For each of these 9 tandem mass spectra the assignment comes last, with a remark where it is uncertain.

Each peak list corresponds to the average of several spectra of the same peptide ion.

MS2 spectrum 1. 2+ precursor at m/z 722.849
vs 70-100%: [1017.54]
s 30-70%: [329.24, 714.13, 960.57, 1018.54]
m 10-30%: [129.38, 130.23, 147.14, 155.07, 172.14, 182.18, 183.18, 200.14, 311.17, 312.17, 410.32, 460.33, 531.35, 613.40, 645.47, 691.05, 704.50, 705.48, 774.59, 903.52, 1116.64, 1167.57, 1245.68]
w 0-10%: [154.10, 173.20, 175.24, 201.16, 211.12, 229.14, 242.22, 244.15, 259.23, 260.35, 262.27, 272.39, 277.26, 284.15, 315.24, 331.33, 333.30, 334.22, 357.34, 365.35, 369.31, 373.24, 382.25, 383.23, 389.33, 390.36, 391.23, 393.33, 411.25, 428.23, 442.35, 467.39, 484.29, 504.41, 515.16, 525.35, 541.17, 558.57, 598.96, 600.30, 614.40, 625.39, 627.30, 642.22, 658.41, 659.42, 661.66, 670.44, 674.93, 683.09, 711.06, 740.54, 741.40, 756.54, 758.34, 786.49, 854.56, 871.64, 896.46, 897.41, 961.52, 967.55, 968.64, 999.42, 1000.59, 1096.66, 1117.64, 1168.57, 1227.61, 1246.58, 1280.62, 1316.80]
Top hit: QAEVGGEENAEAIK (confidence 0.99)
Ions assigned: 147.14: y_1, 260.35: y_2, 331.33: y_3, 460.33: y_4, 531.35: y_5, 645.47: y_6, 774.59: y_7, 903.52: y_8, 960.57: y_9, 1017.54: y_10, 1116.64: y_11, 1245.68: y_12, 1316.80: y_13, 200.14: b_2, 329.24: b_3, 428.23: b_4, 242.22: y_2-H2O, 442.35: y_4-H2O, 756.54: y_7-H2O, 1227.61: y_12-H2O, 182.18: b_2-H2O, 183.18: b_2-NH3, 311.17: b_3-H2O, 312.17: b_3-NH3, 410.32: b_4-H2O, 467.39: b_5-H2O, 525.35: b_6-NH3, 896.46: b_9-H2O, 967.55: b_10-H2O, 1167.57: b_12-H2O, 1280.62: b_13-H2O, 172.14: a_2, 714.13: precursor-H2O++, 961.52: y_9 13C, 968.64: b_10-H2O 13C, 1018.54: y_10 13C, 1117.64: y_11 13C, 1246.58: y_12 13C

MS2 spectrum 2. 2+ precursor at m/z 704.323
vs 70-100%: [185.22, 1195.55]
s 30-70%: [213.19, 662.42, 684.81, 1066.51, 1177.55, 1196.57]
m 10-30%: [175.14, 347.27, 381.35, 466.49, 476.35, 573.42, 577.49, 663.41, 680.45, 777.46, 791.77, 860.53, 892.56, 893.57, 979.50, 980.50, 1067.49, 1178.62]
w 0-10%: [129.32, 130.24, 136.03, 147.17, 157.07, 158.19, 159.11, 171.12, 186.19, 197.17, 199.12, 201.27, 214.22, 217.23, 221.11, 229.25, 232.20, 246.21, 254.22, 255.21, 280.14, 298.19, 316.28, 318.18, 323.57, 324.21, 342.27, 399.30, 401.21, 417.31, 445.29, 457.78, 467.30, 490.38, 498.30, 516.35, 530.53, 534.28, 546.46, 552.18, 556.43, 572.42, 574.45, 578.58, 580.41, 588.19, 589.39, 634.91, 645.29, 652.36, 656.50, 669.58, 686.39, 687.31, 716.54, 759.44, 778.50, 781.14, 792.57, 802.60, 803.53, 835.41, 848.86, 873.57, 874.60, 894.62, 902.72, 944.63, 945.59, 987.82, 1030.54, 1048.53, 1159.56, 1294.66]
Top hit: LVESSDDWETAR (confidence 0.99)
Ions assigned: 175.14: y_1, 246.21: y_2, 347.27: y_3, 476.35: y_4, 662.42: y_5, 777.46: y_6, 892.56: y_7, 979.50: y_8, 1066.51: y_9, 1195.55: y_10, 1294.66: y_11, 213.19: b_2, 342.27: b_3, 516.35: b_5, 229.25: y_2-NH3, 759.44: y_6-H2O, 1048.53: y_9-H2O, 1177.55: y_10-H2O, 324.21: b_3-H2O, 498.30: b_5-H2O, 185.22: a_2, 159.11: immonium W, 663.41: y_5 13C, 778.50: y_6 13C, 893.57: y_7 13C, 980.50: y_8 13C, 1067.49: y_9 13C, 1178.62: y_10-H2O 13C, 1196.57: y_10 13C

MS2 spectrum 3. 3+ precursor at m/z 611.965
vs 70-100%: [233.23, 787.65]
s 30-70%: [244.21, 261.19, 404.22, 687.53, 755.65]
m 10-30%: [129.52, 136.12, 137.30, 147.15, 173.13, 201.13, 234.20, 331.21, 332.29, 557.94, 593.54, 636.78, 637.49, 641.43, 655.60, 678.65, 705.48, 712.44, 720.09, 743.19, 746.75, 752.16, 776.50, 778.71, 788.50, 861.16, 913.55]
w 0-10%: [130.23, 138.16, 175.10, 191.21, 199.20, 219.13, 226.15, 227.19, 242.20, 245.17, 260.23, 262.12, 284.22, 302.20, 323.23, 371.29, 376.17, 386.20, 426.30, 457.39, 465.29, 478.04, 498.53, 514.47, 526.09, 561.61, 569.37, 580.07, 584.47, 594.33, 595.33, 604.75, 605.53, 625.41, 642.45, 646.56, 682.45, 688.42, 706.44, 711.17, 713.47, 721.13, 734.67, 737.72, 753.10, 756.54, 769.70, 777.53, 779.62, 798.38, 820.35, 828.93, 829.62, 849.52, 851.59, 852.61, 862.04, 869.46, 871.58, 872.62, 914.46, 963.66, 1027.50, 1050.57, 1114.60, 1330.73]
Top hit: LFAETSASNHAGGM[+15.9949]LSPK (confidence 0.99)
Ions assigned: 147.15: y_1, 244.21: y_2, 331.21: y_3, 705.48: y_7, 776.50: y_8, 913.55: y_9, 457.39: y_9++, 1027.50: y_10, 514.47: y_10++, 1114.60: y_11, 557.94: y_11++, 593.54: y_12++, 636.78: y_13++, 687.53: y_14++, 787.65: y_16++, 861.16: y_17++, 261.19: b_2, 404.22: b_8++, 226.15: y_2-H2O, 426.30: y_4-H2O, 233.23: a_2, 752.16: y_15++ or b_15++, 706.44: y_7 13C, 777.53: y_8 13C, 914.46: y_9 13C

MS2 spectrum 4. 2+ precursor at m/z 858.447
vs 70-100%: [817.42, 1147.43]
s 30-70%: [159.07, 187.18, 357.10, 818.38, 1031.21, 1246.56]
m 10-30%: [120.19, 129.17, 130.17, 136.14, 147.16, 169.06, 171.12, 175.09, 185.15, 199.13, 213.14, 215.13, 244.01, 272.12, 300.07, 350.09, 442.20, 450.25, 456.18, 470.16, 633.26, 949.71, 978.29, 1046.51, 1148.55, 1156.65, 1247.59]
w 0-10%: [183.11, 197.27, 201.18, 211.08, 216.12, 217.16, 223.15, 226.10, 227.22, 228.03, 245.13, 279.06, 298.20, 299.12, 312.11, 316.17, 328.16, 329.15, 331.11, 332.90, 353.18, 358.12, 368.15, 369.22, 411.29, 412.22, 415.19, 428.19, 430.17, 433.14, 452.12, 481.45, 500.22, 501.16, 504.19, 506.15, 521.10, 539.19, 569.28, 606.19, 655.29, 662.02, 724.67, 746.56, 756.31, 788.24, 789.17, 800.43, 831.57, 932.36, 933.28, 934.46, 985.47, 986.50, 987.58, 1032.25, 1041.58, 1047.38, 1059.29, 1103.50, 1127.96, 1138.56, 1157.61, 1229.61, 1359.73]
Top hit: LGWIVTNDPNGVFQR (confidence 0.99)
Ions assigned: 175.09: y_1, 450.25: y_3, 606.19: y_5, 817.42: y_7, 932.36: y_8, 1046.51: y_9, 1147.43: y_10, 1246.56: y_11, 1359.73: y_12, 171.12: b_2, 357.10: b_3, 470.16: b_4, 569.28: b_5, 433.14: y_3-NH3, 800.43: y_7-NH3, 1229.61: y_11-NH3, 329.15: a_3, 442.20: a_4, 120.19: immonium F, 159.07: immonium W, 358.12: b_3 13C, 818.38: y_7 13C, 1047.38: y_9 13C, 1148.55: y_10 13C, 1247.59: y_11 13C

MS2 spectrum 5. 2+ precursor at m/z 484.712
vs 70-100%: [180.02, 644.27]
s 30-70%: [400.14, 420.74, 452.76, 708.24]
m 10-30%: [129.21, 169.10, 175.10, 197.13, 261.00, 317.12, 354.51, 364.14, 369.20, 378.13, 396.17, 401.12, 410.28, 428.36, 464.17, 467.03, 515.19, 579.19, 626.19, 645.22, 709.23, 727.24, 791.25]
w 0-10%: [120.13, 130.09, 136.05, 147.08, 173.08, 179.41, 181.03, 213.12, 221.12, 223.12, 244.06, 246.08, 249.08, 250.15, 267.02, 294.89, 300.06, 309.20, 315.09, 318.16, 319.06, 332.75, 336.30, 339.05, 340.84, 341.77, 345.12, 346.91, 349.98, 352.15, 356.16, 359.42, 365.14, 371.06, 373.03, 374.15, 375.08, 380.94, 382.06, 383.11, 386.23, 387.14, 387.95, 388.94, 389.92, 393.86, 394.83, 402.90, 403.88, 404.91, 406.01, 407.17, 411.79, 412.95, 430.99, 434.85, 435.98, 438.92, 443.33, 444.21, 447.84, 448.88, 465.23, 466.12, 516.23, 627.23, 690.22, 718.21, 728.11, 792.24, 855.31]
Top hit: LM[+15.9949]EDM[+15.9949]AAR (confidence 0.90)
Ions assigned: 175.10: y_1, 246.08: y_2, 317.12: y_3, 464.17: y_4, 579.19: y_5, 708.24: y_6, 855.31: y_7, 428.36: y_7++, 261.00: b_2, 690.22: y_6-H2O, 709.23: y_6 13C

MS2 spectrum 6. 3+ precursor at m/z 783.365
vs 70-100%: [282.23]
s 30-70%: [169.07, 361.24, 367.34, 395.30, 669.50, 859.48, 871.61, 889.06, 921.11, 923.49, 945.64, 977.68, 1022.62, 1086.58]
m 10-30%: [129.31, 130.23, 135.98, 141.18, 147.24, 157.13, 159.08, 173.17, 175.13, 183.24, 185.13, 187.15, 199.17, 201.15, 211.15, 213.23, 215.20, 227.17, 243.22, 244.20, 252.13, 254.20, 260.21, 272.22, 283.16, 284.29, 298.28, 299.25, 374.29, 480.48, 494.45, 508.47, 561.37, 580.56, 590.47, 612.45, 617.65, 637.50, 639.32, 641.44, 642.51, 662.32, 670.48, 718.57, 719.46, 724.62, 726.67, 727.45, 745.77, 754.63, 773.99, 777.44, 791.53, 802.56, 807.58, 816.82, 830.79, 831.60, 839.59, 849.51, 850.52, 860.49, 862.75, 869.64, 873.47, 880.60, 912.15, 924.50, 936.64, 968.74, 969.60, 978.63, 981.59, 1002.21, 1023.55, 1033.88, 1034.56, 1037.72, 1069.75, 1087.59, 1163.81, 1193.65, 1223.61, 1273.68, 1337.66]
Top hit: LPAILVC[+57.0215]EN[+0.9840]NHYGM[+15.9949]GTAEWR (confidence 0.75); else LPAILVC[+57.0215]ENN[+0.9840]HYGM[+15.9949]GTAEWR (confidence 0.25)
Localization is not certain.
Ions assigned (best match): 175.13: y_1, 361.24: y_2, 561.37: y_4, 662.32: y_5, 719.46: y_6, 923.49: y_8, 1086.58: y_9, 1223.61: y_10, 612.45: y_10++, 1337.66: y_11, 669.50: y_11++, 791.53: y_13++, 871.61: y_14++, 921.11: y_15++, 977.68: y_16++, 1069.75: y_18++, 211.15: b_2, 282.23: b_3, 395.30: b_4, 508.47: b_5, 157.13: y_1-H2O, 254.20: a_3, 367.34: a_4, 777.44: precursor-H2O+++, 135.98: immonium Y, 159.08: immonium W, 924.50: y_8 13C

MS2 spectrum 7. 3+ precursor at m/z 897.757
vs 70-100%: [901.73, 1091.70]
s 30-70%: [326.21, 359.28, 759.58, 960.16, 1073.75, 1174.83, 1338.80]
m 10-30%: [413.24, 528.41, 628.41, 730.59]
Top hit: LTEWNMDSGTSMSC[+57.0215]PHVSGIAAVIK (confidence 0.60)
Ions assigned: 359.28: y_3, 1091.70: y_11, 1338.80: y_13, 901.73: y_18++, 1174.83: y_22++, 413.24: y_4-NH3, 326.21: b_3-H2O

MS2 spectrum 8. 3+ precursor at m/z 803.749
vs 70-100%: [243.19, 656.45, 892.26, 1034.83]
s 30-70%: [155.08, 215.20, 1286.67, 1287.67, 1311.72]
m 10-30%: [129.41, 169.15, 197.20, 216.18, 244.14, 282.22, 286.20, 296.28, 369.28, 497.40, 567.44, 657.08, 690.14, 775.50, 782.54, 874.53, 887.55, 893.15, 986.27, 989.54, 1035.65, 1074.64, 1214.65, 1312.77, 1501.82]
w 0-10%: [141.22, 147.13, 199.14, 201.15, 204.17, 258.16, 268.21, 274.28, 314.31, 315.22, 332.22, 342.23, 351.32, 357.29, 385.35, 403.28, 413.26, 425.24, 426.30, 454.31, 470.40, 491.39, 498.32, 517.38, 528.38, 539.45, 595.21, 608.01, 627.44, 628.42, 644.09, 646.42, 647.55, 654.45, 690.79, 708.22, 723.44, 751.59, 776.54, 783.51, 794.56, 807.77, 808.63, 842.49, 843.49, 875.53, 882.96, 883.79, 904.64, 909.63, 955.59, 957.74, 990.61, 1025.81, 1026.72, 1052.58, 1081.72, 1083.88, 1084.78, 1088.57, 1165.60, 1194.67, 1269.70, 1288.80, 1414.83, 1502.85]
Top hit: LEVPGMPALSKPTVDVEENAQGK (confidence 0.99)
Ions assigned: 147.13: y_1, 204.17: y_2, 332.22: y_3, 403.28: y_4, 517.38: y_5, 646.42: y_6, 775.50: y_7, 874.53: y_8, 989.54: y_9, 1088.57: y_10, 1286.67: y_12, 644.09: y_12++, 1414.83: y_13, 1501.82: y_14, 751.59: y_14++, 843.49: y_16++, 892.26: y_17++, 957.74: y_18++, 986.27: y_19++, 1034.83: y_20++, 690.14: y_20+++, 243.19: b_2, 342.23: b_3, 627.44: b_6, 385.35: y_4-H2O, 628.42: y_6-H2O, 215.20: a_2, 776.54: y_7 13C, 875.53: y_8 13C, 990.61: y_9 13C, 1287.67: y_12 13C, 1502.85: y_14 13C

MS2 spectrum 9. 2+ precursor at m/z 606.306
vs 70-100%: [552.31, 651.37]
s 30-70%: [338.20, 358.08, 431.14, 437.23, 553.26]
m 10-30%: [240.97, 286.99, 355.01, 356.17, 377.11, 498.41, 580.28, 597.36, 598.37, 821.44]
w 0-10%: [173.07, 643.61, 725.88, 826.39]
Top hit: QFN[+0.9840]GLVDVYR (confidence 0.95)
Ions assigned: 338.20: y_2, 437.23: y_3, 552.31: y_4, 651.37: y_5, 821.44: y_7, 431.14: b_4-NH3, 597.36: precursor-H2O++, 553.26: y_4 13C

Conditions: Biological source: Zea mays. Fragmentation = HCD. Expect fragment mass errors of up to 0.5 m/z.